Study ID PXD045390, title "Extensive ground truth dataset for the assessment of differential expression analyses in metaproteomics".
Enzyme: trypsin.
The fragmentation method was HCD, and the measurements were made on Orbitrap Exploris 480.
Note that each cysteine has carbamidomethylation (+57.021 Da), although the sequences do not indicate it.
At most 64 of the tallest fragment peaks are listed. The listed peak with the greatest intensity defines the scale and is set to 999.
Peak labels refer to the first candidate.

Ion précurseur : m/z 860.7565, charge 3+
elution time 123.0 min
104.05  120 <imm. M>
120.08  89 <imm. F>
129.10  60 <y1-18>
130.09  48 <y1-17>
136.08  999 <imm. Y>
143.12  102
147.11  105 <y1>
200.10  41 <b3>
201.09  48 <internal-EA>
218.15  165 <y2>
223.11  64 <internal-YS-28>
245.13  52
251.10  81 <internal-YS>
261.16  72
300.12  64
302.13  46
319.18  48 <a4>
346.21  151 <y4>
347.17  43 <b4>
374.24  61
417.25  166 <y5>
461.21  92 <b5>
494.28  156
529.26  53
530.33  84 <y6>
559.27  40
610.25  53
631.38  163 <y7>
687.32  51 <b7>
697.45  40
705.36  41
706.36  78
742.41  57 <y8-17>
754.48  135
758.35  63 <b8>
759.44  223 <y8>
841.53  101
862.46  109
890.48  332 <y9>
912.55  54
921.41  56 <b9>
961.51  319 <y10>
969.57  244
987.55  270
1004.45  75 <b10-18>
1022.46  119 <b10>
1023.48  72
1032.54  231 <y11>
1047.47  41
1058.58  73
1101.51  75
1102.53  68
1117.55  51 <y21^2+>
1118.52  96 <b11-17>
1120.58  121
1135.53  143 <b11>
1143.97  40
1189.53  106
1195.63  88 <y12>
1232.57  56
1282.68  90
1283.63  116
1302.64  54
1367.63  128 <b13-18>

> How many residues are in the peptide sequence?
The peptide is 25 residues long.

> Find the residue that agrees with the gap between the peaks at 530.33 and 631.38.
A difference of 101.05 is observed; it matches threonine (T), residue mass 101.05.

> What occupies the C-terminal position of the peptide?
That is lysine (K).

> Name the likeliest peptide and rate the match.
AAGFNPEAYTLYSYAAMQTIAGAAK
Confidence: very high
Close rivals: -

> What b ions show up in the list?
b3, b4, b5, b7, b8, b9, b10 and b11.

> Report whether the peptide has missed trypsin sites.
It has none.

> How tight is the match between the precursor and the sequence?
Taking 860.7528 as the calculated m/z, the error equals +4.3 ppm.